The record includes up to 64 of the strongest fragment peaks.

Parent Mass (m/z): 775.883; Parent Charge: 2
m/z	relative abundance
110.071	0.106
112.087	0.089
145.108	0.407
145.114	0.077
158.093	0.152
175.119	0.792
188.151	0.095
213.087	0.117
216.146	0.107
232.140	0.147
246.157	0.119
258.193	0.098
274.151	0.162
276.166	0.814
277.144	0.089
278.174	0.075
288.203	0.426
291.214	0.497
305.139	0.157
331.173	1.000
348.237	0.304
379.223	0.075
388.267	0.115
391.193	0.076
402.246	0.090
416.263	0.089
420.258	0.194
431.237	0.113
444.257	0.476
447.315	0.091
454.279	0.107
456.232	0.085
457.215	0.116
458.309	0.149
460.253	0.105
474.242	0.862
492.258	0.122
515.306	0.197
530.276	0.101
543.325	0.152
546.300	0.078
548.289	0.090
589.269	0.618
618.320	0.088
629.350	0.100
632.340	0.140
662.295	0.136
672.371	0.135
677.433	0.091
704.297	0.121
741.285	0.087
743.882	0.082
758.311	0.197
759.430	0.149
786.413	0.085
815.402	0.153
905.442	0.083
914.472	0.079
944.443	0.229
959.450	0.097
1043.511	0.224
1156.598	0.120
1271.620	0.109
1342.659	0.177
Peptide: (itraq4)-ADIVENQVM(ox)DTR, probability 0.99
PTMs: an iTRAQ 4-plex tag on the N-terminus and oxidation on M9 | Elemental formula: C60[13C]3H107N18[15N]O24S | Calculated mass: 1549.7528 Da | Explained intensity: 43% | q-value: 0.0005 | Protein: Glutathione S-transferase Mu 1 (Gstm1, P10649) | Residues: 97-108 | Protein's organism: Mus musculus | Order not shown by the fragments: V8-M9
What each peak is: [(175.119, "y1 +R"), (276.166, "y2 +T"), (391.193, "y3 +D"), (216.146, "b1 +(itraq4)-A"), (331.173, "b2 +D"), (444.257, "b3 +I"), (543.325, "b4 +V"), (672.371, "b5 +E"), (786.413, "b6 +N"), (914.472, "b7 +Q"), (158.093, "y1-NH3"), (815.402, "y7-CH4SO"), (944.443, "y8-CH4SO"), (1043.511, "y9-CH4SO"), (1156.598, "y10-CH4SO"), (1271.620, "y11-CH4SO"), (188.151, "a1"), (416.263, "a3"), (743.882, "prec-CH4SO++"), (112.087, "imm(R-NH3)"), (145.108, "tag ion")]

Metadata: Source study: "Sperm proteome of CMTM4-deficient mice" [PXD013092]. This sample is of Mus musculus origin. The sample: material: sperm; itraq mix: Cmtm4 knockout and wild type. Cleaved with trypsin. The peptides were measured on Q Exactive.